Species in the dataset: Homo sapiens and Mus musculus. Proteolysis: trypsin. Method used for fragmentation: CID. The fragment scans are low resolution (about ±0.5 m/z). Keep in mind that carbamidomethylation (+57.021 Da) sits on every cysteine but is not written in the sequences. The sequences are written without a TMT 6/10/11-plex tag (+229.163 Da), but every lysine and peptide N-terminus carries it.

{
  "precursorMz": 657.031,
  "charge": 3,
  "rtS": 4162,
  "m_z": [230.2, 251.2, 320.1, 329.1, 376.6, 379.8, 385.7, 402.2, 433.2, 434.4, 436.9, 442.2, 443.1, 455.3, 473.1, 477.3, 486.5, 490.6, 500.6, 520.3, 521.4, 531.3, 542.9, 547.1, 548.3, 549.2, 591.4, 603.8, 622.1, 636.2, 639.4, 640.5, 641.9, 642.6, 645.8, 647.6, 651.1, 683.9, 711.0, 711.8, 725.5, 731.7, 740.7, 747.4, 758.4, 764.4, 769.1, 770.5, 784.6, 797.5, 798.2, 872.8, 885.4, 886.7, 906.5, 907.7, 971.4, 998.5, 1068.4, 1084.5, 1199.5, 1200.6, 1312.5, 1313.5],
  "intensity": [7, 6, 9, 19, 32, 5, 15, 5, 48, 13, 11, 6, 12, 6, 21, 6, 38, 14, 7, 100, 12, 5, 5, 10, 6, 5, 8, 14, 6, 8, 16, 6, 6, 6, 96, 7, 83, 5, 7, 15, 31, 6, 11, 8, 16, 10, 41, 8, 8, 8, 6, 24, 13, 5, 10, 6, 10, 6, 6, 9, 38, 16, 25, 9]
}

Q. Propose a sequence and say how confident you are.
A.
- GDENINVLDLHSGK 99%

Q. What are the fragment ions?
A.
- 329.1: y4²⁺
- 376.6: y1
- 385.7: y5²⁺
- 402.2: b2
- 433.2: y2
- 434.4: y2 M+1
- 477.3: b7-H2O²⁺
- 486.5: b7²⁺
- 520.3: y3
- 521.4: y3 M+1
- 531.3: b3
- 542.9: b8²⁺
- 591.4: b9-H2O²⁺
- 639.4: y4-H2O
- 651.1: precursor-H2O³⁺
- 711.0: y11-H2O²⁺
- 725.5: b11²⁺
- 758.4: b5
- 769.1: b12²⁺
- 770.5: y5
- 784.6: y12²⁺
- 797.5: b13²⁺
- 885.4: y6
- 971.4: b7
- 998.5: y7
- 1084.5: b8
- 1199.5: b9
- 1200.6: b9 M+1
- 1312.5: b10
- 1313.5: b10 M+1

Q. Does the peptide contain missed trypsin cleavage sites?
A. No, none.

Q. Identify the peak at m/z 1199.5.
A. Assignment for m/z 1199.5: b9, i.e. the first 9 residues (GDENINVLD), charge 1+.

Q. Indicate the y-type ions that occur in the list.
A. y1, y2, y3, y4, y5, y6, y7 and y12.